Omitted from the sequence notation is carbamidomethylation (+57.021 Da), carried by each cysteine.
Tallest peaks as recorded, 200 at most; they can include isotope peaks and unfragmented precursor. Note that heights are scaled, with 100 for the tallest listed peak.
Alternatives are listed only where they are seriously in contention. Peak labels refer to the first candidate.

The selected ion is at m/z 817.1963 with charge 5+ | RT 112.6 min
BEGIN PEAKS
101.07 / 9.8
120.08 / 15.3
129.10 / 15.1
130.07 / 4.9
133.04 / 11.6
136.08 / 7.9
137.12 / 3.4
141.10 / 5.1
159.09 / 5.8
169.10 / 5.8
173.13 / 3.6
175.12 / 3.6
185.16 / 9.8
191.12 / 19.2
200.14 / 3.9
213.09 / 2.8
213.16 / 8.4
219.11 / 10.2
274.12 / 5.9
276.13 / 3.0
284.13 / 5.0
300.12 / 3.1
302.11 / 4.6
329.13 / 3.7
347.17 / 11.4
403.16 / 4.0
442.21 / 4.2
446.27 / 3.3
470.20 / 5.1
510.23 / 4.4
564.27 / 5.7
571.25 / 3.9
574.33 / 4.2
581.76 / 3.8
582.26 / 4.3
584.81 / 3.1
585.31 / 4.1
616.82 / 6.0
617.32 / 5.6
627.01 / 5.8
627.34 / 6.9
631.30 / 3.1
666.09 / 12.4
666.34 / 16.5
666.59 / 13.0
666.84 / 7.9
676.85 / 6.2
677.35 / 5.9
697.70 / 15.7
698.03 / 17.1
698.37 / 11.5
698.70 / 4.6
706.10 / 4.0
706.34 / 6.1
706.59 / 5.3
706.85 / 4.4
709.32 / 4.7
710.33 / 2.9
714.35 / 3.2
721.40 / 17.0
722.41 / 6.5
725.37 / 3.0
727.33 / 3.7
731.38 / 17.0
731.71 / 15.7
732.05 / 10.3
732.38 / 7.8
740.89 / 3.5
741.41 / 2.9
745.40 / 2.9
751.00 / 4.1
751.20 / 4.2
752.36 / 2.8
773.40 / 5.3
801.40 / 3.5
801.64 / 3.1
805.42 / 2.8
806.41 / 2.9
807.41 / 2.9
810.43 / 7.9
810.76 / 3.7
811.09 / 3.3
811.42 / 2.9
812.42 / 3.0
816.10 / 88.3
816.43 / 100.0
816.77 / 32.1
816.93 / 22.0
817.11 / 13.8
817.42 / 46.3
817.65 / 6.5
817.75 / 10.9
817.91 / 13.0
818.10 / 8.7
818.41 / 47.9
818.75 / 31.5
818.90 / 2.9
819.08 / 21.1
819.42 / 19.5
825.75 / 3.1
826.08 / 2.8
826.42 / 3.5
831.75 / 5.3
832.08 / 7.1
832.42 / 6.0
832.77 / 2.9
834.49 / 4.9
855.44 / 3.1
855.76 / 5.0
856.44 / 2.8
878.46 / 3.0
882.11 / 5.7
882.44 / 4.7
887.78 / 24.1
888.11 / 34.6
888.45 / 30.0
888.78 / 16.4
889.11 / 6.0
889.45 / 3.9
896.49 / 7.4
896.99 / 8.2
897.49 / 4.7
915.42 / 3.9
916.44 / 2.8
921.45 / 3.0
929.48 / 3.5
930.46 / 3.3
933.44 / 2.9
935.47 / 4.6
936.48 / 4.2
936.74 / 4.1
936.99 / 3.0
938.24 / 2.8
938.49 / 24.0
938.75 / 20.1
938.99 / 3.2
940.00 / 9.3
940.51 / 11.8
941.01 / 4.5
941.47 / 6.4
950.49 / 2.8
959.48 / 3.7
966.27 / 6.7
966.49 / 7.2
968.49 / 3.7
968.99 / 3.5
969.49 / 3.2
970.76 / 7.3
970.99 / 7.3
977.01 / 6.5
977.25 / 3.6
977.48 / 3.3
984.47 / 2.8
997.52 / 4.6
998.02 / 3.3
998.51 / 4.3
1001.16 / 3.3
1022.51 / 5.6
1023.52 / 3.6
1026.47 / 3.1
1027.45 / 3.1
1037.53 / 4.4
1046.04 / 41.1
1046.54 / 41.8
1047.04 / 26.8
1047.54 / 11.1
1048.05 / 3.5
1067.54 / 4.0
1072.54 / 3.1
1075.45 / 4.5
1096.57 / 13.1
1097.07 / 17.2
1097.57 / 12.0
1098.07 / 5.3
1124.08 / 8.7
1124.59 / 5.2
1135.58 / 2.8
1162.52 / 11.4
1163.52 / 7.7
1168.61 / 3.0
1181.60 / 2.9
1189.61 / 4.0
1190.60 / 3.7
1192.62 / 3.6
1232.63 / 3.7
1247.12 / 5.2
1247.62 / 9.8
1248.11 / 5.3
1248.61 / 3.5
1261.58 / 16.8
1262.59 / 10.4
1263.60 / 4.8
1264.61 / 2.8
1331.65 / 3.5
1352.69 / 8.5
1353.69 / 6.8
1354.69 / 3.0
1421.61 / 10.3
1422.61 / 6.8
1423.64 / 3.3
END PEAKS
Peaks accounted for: 101.07 imm. Q | 120.08 imm. F | 129.10 y1-H2O | 133.04 imm. C(cam) | 136.08 imm. Y | 159.09 imm. W | 191.12 a2 | 219.11 b2 | 284.13 internal-PAN(deam) | 300.12 internal-PDS | 329.13 internal-CPA | 347.17 b3 | 403.16 internal-N(deam)WT | 470.20 internal-PAN(deam)W | 510.23 b4 | 571.25 internal-PAN(deam)WT | 581.76 b10 2+ | 582.26 b10 2+ isotope | 584.81 y10 2+ | 585.31 y4 | 627.01 y17 3+ | 627.34 y17 3+ isotope | 631.30 b11 2+ | 676.85 y12 2+ | 677.35 y12 2+ isotope | 697.70 y19 3+ | 698.03 y19 3+ isotope | 698.37 y19 3+ 2nd isotope | 698.70 y19 3+ 3rd isotope | 714.35 y5 | 731.38 y20 3+ | 731.71 y20 3+ isotope | 732.05 y20 3+ 2nd isotope | 732.38 y20 3+ 3rd isotope | 740.89 y13 2+ | 831.75 y22 3+ | 832.08 y22 3+ isotope | 832.42 y22 3+ 2nd isotope | 887.78 y24 3+ | 888.11 y24 3+ isotope | 888.45 y24 3+ 2nd isotope | 888.78 y24 3+ 3rd isotope | 896.49 y16 2+ | 896.99 y16 2+ isotope | 897.49 y16 2+ 2nd isotope | 929.48 y7 | 940.00 y17 2+ | 940.51 y17 2+ isotope | 941.01 y17 2+ 2nd isotope | 997.52 y18 2+ | 998.02 y18 2+ isotope | 1037.53 y19-NH3 2+ | 1046.04 y19 2+ | 1046.54 y19 2+ isotope | 1047.04 y19 2+ 2nd isotope | 1047.54 y19 2+ 3rd isotope | 1096.57 y20 2+ | 1097.07 y20 2+ isotope | 1097.57 y20 2+ 2nd isotope | 1098.07 y20 2+ 3rd isotope | 1162.52 b10 | 1163.52 b10 isotope | 1168.61 y10 | 1189.61 y21 2+ | 1247.12 y22 2+ | 1247.62 y22 2+ isotope | 1248.11 y22 2+ 2nd isotope | 1248.61 y22 2+ 3rd isotope | 1261.58 b11 | 1262.59 b11 isotope | 1263.60 b11 2nd isotope | 1264.61 b11 3rd isotope | 1352.69 y12 | 1353.69 y12 isotope | 1354.69 y12 2nd isotope | 1421.61 b12 | 1422.61 b12 isotope
Top candidate: AFQYVETHGEVCPAN(deam)WTPDSPTIKPSPAASKEYFQK
Assignment confidence: medium, 70%
Other possibilities: AFQYVETHGEVCPANWTPDSPTIKPSPAASKEYFQK selected as M+1 [very low, 15%]
Either deamidation, or the instrument picked a heavier isotope.

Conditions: Sample: Homo sapiens. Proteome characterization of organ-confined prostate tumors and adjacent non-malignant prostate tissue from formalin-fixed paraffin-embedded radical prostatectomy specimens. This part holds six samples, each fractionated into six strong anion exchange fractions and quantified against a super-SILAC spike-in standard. Conditions of this sample: material: prostate tissue, FFPE radical prostatectomy; extract: whole cell protein extract, FASP digest; method: super-SILAC spike-in, SAX fractionation, Q Exactive. Cleaved with trypsin. Ions fragmented via HCD.